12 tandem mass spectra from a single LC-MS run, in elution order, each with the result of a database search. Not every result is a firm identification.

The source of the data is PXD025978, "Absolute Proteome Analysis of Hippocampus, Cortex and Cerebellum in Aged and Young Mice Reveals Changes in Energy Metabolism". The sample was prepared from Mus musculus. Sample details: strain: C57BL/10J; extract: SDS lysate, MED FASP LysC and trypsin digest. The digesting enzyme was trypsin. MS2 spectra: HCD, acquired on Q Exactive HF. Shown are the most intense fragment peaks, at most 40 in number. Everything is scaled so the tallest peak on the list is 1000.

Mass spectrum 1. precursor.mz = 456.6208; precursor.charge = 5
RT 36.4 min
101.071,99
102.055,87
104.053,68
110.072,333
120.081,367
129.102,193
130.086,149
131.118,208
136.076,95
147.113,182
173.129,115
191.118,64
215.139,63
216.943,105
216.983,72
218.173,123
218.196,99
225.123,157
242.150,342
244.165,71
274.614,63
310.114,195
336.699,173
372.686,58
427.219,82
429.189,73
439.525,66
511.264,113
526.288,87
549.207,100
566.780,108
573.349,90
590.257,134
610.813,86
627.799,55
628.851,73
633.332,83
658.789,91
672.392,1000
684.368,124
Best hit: QEGHNLGLLHGDMDQSERNK picked at isotope +1 [0.60]; or other [0.40]
Measured neutral mass: 2278.068 Da (M+1 peak)
Fragment assignments:
101.071,99 "a1"
102.055,87 "immonium E"
104.053,68 "immonium M"
110.072,333 "immonium H"
120.081,367 "n/a"
129.102,193 "y1-H2O"
130.086,149 "y1-NH3"
131.118,208 "n/a"
136.076,95 "n/a"
147.113,182 "y1"
173.129,115 "n/a"
191.118,64 "n/a"
215.139,63 "n/a"
216.943,105 "n/a"
216.983,72 "n/a"
218.173,123 "n/a"
218.196,99 "n/a"
225.123,157 "n/a"
242.150,342 "n/a"
244.165,71 "n/a"
274.614,63 "b5-H2O^2"
310.114,195 "internal HGD"
336.699,173 "n/a"
372.686,58 "y6-NH3^2"
427.219,82 "n/a"
429.189,73 "n/a"
439.525,66 "y11^3"
511.264,113 "n/a"
526.288,87 "n/a"
549.207,100 "b5-NH3"
566.780,108 "n/a"
573.349,90 "n/a"
590.257,134 "y10^2"
610.813,86 "n/a"
627.799,55 "b12-NH3^2"
628.851,73 "n/a"
633.332,83 "y5"
658.789,91 "y11^2"
672.392,1000 "n/a"
684.368,124 "n/a"

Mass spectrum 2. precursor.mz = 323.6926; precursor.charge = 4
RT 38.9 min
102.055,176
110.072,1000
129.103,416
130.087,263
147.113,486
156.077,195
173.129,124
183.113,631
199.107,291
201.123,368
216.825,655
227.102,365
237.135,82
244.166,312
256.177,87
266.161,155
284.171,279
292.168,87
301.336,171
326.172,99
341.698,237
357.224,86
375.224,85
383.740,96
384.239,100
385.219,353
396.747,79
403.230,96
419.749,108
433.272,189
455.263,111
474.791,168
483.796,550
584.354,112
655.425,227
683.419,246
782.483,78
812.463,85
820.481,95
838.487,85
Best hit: PEVTVRLNVHK [0.99]
Molecular formula: C57H98N18O16
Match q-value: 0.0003
Source protein: SUMO-activating enzyme subunit 2 (Uba2, Q9Z1F9)
Measured neutral mass: 1290.741 Da
Fragment assignments:
102.055,176 "immonium E"
110.072,1000 "immonium H"
129.103,416 "y1-H2O"
130.087,263 "y1-NH3"
147.113,486 "y1"
156.077,195 "n/a"
173.129,124 "internal VT-CO"
183.113,631 "internal VT-H2O"
199.107,291 "a2"
201.123,368 "internal VT"
216.825,655 "n/a"
227.102,365 "b2"
237.135,82 "internal VH"
244.166,312 "n/a"
256.177,87 "internal VR"
266.161,155 "y2-H2O"
284.171,279 "y2"
292.168,87 "n/a"
301.336,171 "n/a"
326.172,99 "b3"
341.698,237 "b6^2"
357.224,86 "internal TVR"
375.224,85 "y6-NH3^2"
383.740,96 "y6^2"
384.239,100 "n/a"
385.219,353 "n/a"
396.747,79 "n/a"
403.230,96 "n/a"
419.749,108 "n/a"
433.272,189 "y7^2"
455.263,111 "b8^2"
474.791,168 "y8-H2O^2"
483.796,550 "y8^2"
584.354,112 "n/a"
655.425,227 "n/a"
683.419,246 "n/a"
782.483,78 "n/a"
812.463,85 "n/a"
820.481,95 "n/a"
838.487,85 "n/a"

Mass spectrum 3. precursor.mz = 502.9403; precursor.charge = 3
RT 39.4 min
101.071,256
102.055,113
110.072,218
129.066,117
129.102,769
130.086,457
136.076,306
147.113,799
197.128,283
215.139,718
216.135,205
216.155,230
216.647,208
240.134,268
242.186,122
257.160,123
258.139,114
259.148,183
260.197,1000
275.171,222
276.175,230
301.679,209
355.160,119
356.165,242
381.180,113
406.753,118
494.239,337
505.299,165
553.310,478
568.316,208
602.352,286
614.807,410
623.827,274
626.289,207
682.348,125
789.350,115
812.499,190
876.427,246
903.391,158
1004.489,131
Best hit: EIQGHEPRIADLK picked at isotope +1 [0.85]; or other [0.15]
Molecular formula: C65H108N20O21
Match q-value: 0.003
Source protein: Spectrin beta chain (Sptbn2, Q68FG2)
Measured neutral mass: 1505.799 Da (M+1 peak)
Fragment assignments:
101.071,256 "immonium Q"
102.055,113 "a1"
110.072,218 "immonium H"
129.066,117 "n/a"
129.102,769 "y1-H2O"
130.086,457 "y1-NH3"
136.076,306 "n/a"
147.113,799 "y1"
197.128,283 "n/a"
215.139,718 "a2"
216.135,205 "n/a"
216.155,230 "n/a"
216.647,208 "n/a"
240.134,268 "n/a"
242.186,122 "y2-H2O"
257.160,123 "n/a"
258.139,114 "n/a"
259.148,183 "n/a"
260.197,1000 "y2"
275.171,222 "n/a"
276.175,230 "n/a"
301.679,209 "n/a"
355.160,119 "n/a"
356.165,242 "n/a"
381.180,113 "n/a"
406.753,118 "y7^2"
494.239,337 "n/a"
505.299,165 "n/a"
553.310,478 "internal PRIAD"
568.316,208 "y10^2"
602.352,286 "n/a"
614.807,410 "b11-H2O^2"
623.827,274 "y11-NH3^2"
626.289,207 "n/a"
682.348,125 "n/a"
789.350,115 "n/a"
812.499,190 "y7"
876.427,246 "n/a"
903.391,158 "n/a"
1004.489,131 "n/a"

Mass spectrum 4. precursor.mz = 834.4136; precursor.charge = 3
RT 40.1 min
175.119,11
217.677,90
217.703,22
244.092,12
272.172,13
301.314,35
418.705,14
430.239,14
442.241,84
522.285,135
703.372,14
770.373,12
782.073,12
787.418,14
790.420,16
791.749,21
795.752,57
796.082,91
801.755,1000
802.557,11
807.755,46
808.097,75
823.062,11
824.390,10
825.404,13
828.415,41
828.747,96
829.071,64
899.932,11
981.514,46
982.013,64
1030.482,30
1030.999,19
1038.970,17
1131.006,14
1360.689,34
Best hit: ARVDHGAEIITQS(ph)PSRSSVASPR [0.80]; or ARVDHGAEIIT(ph)QSPSRSSVASPR [0.05]
These differ only in where the modification sits.
Source protein: Microtubule-associated protein 2 (Map2, P20357)
Measured neutral mass: 2500.219 Da
Fragment assignments for the leading candidate:
175.119,11 "y1"
217.677,90 "n/a"
217.703,22 "n/a"
244.092,12 "n/a"
272.172,13 "y2"
301.314,35 "n/a"
418.705,14 "b8^2"
430.239,14 "y4"
442.241,84 "b4"
522.285,135 "y10^2"
703.372,14 "y7"
770.373,12 "n/a"
782.073,12 "n/a"
787.418,14 "n/a"
790.420,16 "n/a"
791.749,21 "n/a"
795.752,57 "n/a"
796.082,91 "n/a"
801.755,1000 "precursor-H3PO4^3"
802.557,11 "n/a"
807.755,46 "n/a"
808.097,75 "n/a"
823.062,11 "n/a"
824.390,10 "n/a"
825.404,13 "n/a"
828.415,41 "precursor-H2O^3"
828.747,96 "precursor-H2O^3 13C"
829.071,64 "n/a"
899.932,11 "b16^2"
981.514,46 "y19-H3PO4^2"
982.013,64 "y19-H3PO4^2 13C"
1030.482,30 "n/a"
1030.999,19 "n/a"
1038.970,17 "n/a"
1131.006,14 "n/a"
1360.689,34 "b13-H3PO4"

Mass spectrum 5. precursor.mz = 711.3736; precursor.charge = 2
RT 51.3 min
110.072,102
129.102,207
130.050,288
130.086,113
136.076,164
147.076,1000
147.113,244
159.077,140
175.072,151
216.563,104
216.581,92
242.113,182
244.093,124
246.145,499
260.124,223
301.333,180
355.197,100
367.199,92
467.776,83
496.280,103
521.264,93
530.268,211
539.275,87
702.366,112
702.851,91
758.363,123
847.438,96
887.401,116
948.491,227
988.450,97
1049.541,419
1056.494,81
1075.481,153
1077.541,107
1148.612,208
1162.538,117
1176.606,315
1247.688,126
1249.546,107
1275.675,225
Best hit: TGTLTTNRMTVVQ [0.99]
Molecular formula: C58H104N18O21S
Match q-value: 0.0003
Measured neutral mass: 1420.733 Da
Specificity: one end was not made by the enzyme
Fragment assignments:
110.072,102 "n/a"
129.102,207 "n/a"
130.050,288 "y1-NH3"
130.086,113 "n/a"
136.076,164 "n/a"
147.076,1000 "y1"
147.113,244 "n/a"
159.077,140 "b2"
175.072,151 "n/a"
216.563,104 "n/a"
216.581,92 "n/a"
242.113,182 "b3-H2O"
244.093,124 "n/a"
246.145,499 "y2"
260.124,223 "b3"
301.333,180 "n/a"
355.197,100 "b4-H2O"
367.199,92 "n/a"
467.776,83 "n/a"
496.280,103 "n/a"
521.264,93 "n/a"
530.268,211 "b10-H2O^2"
539.275,87 "b10^2"
702.366,112 "precursor-H2O^2"
702.851,91 "n/a"
758.363,123 "n/a"
847.438,96 "y7"
887.401,116 "n/a"
948.491,227 "y8"
988.450,97 "n/a"
1049.541,419 "y9"
1056.494,81 "n/a"
1075.481,153 "n/a"
1077.541,107 "b10"
1148.612,208 "a11"
1162.538,117 "n/a"
1176.606,315 "b11"
1247.688,126 "n/a"
1249.546,107 "n/a"
1275.675,225 "b12"

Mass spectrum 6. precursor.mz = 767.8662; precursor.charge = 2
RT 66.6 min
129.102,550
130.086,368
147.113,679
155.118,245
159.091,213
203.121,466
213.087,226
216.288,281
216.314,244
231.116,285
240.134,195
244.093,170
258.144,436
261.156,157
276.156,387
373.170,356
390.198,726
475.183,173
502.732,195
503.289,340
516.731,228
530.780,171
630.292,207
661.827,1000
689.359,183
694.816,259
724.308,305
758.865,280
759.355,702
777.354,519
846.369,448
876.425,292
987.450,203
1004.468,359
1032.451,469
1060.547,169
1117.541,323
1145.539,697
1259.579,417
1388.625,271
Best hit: PDFDRSQWLNEK [0.99]
Molecular formula: C68H99N19O22
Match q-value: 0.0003
Measured neutral mass: 1533.718 Da
Specificity: one end was not made by the enzyme
Fragment assignments:
129.102,550 "y1-H2O"
130.086,368 "y1-NH3"
147.113,679 "y1"
155.118,245 "n/a"
159.091,213 "immonium W"
203.121,466 "n/a"
213.087,226 "b2"
216.288,281 "n/a"
216.314,244 "n/a"
231.116,285 "n/a"
240.134,195 "n/a"
244.093,170 "internal NE"
258.144,436 "y2-H2O"
261.156,157 "n/a"
276.156,387 "y2"
373.170,356 "y3-NH3"
390.198,726 "y3"
475.183,173 "b4"
502.732,195 "n/a"
503.289,340 "n/a"
516.731,228 "b8^2"
530.780,171 "y8^2"
630.292,207 "b10^2"
661.827,1000 "y10^2"
689.359,183 "y5"
694.816,259 "b11^2"
724.308,305 "n/a"
758.865,280 "precursor-H2O^2"
759.355,702 "precursor-NH3^2"
777.354,519 "n/a"
846.369,448 "b7"
876.425,292 "n/a"
987.450,203 "n/a"
1004.468,359 "n/a"
1032.451,469 "b8"
1060.547,169 "y8"
1117.541,323 "a9"
1145.539,697 "b9"
1259.579,417 "b10"
1388.625,271 "b11"

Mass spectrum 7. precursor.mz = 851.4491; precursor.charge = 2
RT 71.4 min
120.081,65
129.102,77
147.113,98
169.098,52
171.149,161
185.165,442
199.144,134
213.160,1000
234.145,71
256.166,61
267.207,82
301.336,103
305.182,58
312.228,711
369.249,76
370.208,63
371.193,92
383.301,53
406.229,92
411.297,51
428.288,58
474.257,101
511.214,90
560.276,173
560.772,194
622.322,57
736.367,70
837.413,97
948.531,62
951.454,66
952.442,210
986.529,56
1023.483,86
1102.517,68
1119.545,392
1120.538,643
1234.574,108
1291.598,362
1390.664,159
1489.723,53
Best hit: VIVVGNPAN(deam)TNCLTASK [0.90]; or VIVVGN(deam)PANTNCLTASK [0.10]
These differ only in where the modification sits.
Molecular formula: C72H124N20O25S
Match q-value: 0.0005
Source protein: Malate dehydrogenase, cytoplasmic (Mdh1, P14152)
Measured neutral mass: 1700.884 Da
Fragment assignments for the leading candidate:
120.081,65 "n/a"
129.102,77 "y1-H2O"
147.113,98 "y1"
169.098,52 "internal PA"
171.149,161 "internal VV-CO"
185.165,442 "a2"
199.144,134 "internal VV"
213.160,1000 "b2"
234.145,71 "y2"
256.166,61 "internal VVG"
267.207,82 "n/a"
301.336,103 "n/a"
305.182,58 "y3"
312.228,711 "b3"
369.249,76 "internal IVVG"
370.208,63 "internal VVGN"
371.193,92 "n/a"
383.301,53 "a4"
406.229,92 "y4"
411.297,51 "b4"
428.288,58 "n/a"
474.257,101 "n/a"
511.214,90 "n/a"
560.276,173 "n/a"
560.772,194 "y11^2"
622.322,57 "y6"
736.367,70 "y7"
837.413,97 "y8"
948.531,62 "n/a"
951.454,66 "n/a"
952.442,210 "y9"
986.529,56 "n/a"
1023.483,86 "y10"
1102.517,68 "y11-H2O"
1119.545,392 "n/a"
1120.538,643 "y11"
1234.574,108 "y12"
1291.598,362 "y13"
1390.664,159 "y14"
1489.723,53 "y15"

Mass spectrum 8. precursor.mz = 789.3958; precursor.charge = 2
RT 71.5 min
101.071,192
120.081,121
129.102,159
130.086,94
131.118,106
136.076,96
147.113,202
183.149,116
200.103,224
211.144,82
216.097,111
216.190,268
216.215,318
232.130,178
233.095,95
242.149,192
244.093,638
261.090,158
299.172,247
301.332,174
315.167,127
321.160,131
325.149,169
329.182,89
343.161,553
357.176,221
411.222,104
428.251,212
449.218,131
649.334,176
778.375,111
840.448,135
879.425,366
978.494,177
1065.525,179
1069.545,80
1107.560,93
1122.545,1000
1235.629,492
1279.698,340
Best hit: VN(deam)QIGSVTESLQACK [0.75]; or VN(deam)QIGSVTESIQACK [0.20]
Mass alone cannot separate the I and L versions.
Measured neutral mass: 1576.777 Da
Fragment assignments for the leading candidate:
101.071,192 "immonium Q"
120.081,121 "n/a"
129.102,159 "y1-H2O"
130.086,94 "y1-NH3"
131.118,106 "n/a"
136.076,96 "n/a"
147.113,202 "y1"
183.149,116 "n/a"
200.103,224 "internal QA"
211.144,82 "n/a"
216.097,111 "internal N(deam)Q-CO"
216.190,268 "n/a"
216.215,318 "n/a"
232.130,178 "n/a"
233.095,95 "y2-NH3"
242.149,192 "internal QI"
244.093,638 "internal N(deam)Q"
261.090,158 "n/a"
299.172,247 "internal QIG"
301.332,174 "n/a"
315.167,127 "a3"
321.160,131 "y3"
325.149,169 "b3-H2O"
329.182,89 "internal SLQ"
343.161,553 "b3"
357.176,221 "internal N(deam)QI"
411.222,104 "n/a"
428.251,212 "n/a"
449.218,131 "y4"
649.334,176 "y6"
778.375,111 "y7"
840.448,135 "n/a"
879.425,366 "y8"
978.494,177 "y9"
1065.525,179 "y10"
1069.545,80 "n/a"
1107.560,93 "n/a"
1122.545,1000 "y11"
1235.629,492 "y12"
1279.698,340 "n/a"

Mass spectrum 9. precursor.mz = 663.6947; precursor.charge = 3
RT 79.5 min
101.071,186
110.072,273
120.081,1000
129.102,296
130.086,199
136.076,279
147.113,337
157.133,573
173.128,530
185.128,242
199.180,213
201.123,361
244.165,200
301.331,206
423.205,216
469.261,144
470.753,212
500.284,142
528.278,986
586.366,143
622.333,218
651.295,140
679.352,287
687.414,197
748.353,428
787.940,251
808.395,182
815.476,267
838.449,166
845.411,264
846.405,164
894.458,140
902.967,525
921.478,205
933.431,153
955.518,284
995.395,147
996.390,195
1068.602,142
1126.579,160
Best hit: SDRTPLVSVLLEGPPHSGK [0.90]
Molecular formula: C87H145N25O28
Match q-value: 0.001
Source protein: Vesicle-fusing ATPase (Nsf, P46460)
Measured neutral mass: 1988.062 Da
Specificity: one end was not made by the enzyme
Fragment assignments:
101.071,186 "n/a"
110.072,273 "immonium H"
120.081,1000 "n/a"
129.102,296 "y1-H2O"
130.086,199 "y1-NH3"
136.076,279 "n/a"
147.113,337 "y1"
157.133,573 "n/a"
173.128,530 "n/a"
185.128,242 "n/a"
199.180,213 "n/a"
201.123,361 "n/a"
244.165,200 "n/a"
301.331,206 "n/a"
423.205,216 "n/a"
469.261,144 "b9-H2O^2"
470.753,212 "n/a"
500.284,142 "n/a"
528.278,986 "n/a"
586.366,143 "n/a"
622.333,218 "y6"
651.295,140 "n/a"
679.352,287 "y7"
687.414,197 "n/a"
748.353,428 "n/a"
787.940,251 "n/a"
808.395,182 "y8"
815.476,267 "n/a"
838.449,166 "b8-H2O"
845.411,264 "n/a"
846.405,164 "n/a"
894.458,140 "n/a"
902.967,525 "n/a"
921.478,205 "y9"
933.431,153 "n/a"
955.518,284 "b9"
995.395,147 "n/a"
996.390,195 "n/a"
1068.602,142 "b10"
1126.579,160 "n/a"

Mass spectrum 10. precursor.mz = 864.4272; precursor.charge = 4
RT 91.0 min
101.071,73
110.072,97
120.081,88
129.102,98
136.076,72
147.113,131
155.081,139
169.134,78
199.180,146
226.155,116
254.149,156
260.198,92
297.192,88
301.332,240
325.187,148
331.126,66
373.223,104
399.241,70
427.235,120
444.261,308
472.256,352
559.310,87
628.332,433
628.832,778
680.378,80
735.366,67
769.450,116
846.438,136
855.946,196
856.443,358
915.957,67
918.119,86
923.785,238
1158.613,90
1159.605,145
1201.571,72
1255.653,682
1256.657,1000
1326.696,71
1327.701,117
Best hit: LLQDSGAPDGTLNIIHGQHDAVNFICDHPDIK picked at isotope +1 [0.55]; or other [0.45]
Measured neutral mass: 3453.680 Da (M+1 peak)
Fragment assignments:
101.071,73 "immonium Q"
110.072,97 "immonium H"
120.081,88 "immonium F"
129.102,98 "y1-H2O"
136.076,72 "n/a"
147.113,131 "y1"
155.081,139 "n/a"
169.134,78 "n/a"
199.180,146 "a2"
226.155,116 "n/a"
254.149,156 "n/a"
260.198,92 "y2"
297.192,88 "n/a"
301.332,240 "n/a"
325.187,148 "n/a"
331.126,66 "n/a"
373.223,104 "n/a"
399.241,70 "n/a"
427.235,120 "n/a"
444.261,308 "n/a"
472.256,352 "n/a"
559.310,87 "n/a"
628.332,433 "n/a"
628.832,778 "n/a"
680.378,80 "n/a"
735.366,67 "n/a"
769.450,116 "n/a"
846.438,136 "n/a"
855.946,196 "n/a"
856.443,358 "n/a"
915.957,67 "b18^2"
918.119,86 "n/a"
923.785,238 "y25^3"
1158.613,90 "n/a"
1159.605,145 "n/a"
1201.571,72 "y10"
1255.653,682 "n/a"
1256.657,1000 "n/a"
1326.696,71 "n/a"
1327.701,117 "n/a"

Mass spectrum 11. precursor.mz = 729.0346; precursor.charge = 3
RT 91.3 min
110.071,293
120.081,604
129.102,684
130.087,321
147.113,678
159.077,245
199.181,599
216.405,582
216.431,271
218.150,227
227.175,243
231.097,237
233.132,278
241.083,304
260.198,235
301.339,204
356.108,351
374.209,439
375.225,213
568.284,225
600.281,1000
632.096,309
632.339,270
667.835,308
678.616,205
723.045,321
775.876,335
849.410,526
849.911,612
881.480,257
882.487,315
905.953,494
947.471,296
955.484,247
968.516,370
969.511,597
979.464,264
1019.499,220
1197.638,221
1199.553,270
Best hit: IIM(ox)LFTDGGEERAQEIFAK picked at isotope +1 [0.90]
Molecular formula: C97H154N24O31S
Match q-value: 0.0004
Source protein: Voltage-dependent calcium channel subunit alpha-2/delta-1 (Cacna2d1, O08532)
Measured neutral mass: 2184.082 Da (M+1 peak)
Fragment assignments:
110.071,293 "n/a"
120.081,604 "immonium F"
129.102,684 "y1-H2O"
130.087,321 "y1-NH3"
147.113,678 "y1"
159.077,245 "n/a"
199.181,599 "a2"
216.405,582 "n/a"
216.431,271 "n/a"
218.150,227 "y2"
227.175,243 "b2"
231.097,237 "n/a"
233.132,278 "n/a"
241.083,304 "n/a"
260.198,235 "n/a"
301.339,204 "n/a"
356.108,351 "n/a"
374.209,439 "b3"
375.225,213 "n/a"
568.284,225 "n/a"
600.281,1000 "n/a"
632.096,309 "n/a"
632.339,270 "n/a"
667.835,308 "y12^2"
678.616,205 "n/a"
723.045,321 "n/a"
775.876,335 "y14^2"
849.410,526 "y15^2"
849.911,612 "y15^2 13C"
881.480,257 "n/a"
882.487,315 "n/a"
905.953,494 "y16^2"
947.471,296 "y17-CH4SO^2"
955.484,247 "n/a"
968.516,370 "n/a"
969.511,597 "n/a"
979.464,264 "y17^2"
1019.499,220 "b18^2"
1197.638,221 "n/a"
1199.553,270 "n/a"

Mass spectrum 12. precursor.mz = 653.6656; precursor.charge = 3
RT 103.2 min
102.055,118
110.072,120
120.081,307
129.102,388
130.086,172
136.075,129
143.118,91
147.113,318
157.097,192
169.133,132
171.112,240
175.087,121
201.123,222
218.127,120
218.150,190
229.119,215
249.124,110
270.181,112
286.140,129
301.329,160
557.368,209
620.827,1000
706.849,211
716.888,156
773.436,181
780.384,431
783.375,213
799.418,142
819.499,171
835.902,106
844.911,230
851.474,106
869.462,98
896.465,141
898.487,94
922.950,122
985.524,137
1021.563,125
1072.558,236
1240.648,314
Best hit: LGVEFGDPASSVFRWYK picked at isotope +1 [0.99]
Molecular formula: C93H132N22O25
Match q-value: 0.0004
Source protein: 2',5'-phosphodiesterase 12 (Pde12, Q3TIU4)
Measured neutral mass: 1957.975 Da (M+1 peak)
Fragment assignments:
102.055,118 "immonium E"
110.072,120 "n/a"
120.081,307 "immonium F"
129.102,388 "y1-H2O"
130.086,172 "y1-NH3"
136.075,129 "immonium Y"
143.118,91 "a2"
147.113,318 "y1"
157.097,192 "internal GV"
169.133,132 "n/a"
171.112,240 "b2"
175.087,121 "n/a"
201.123,222 "internal VE-CO"
218.127,120 "n/a"
218.150,190 "n/a"
229.119,215 "internal VE"
249.124,110 "n/a"
270.181,112 "b3"
286.140,129 "internal GVE"
301.329,160 "n/a"
557.368,209 "n/a"
620.827,1000 "y10^2"
706.849,211 "y12^2"
716.888,156 "n/a"
773.436,181 "n/a"
780.384,431 "y13^2"
783.375,213 "n/a"
799.418,142 "y5"
819.499,171 "n/a"
835.902,106 "y14-H2O^2"
844.911,230 "y14^2"
851.474,106 "n/a"
869.462,98 "n/a"
896.465,141 "n/a"
898.487,94 "y6"
922.950,122 "y16^2"
985.524,137 "y7"
1021.563,125 "n/a"
1072.558,236 "y8"
1240.648,314 "y10"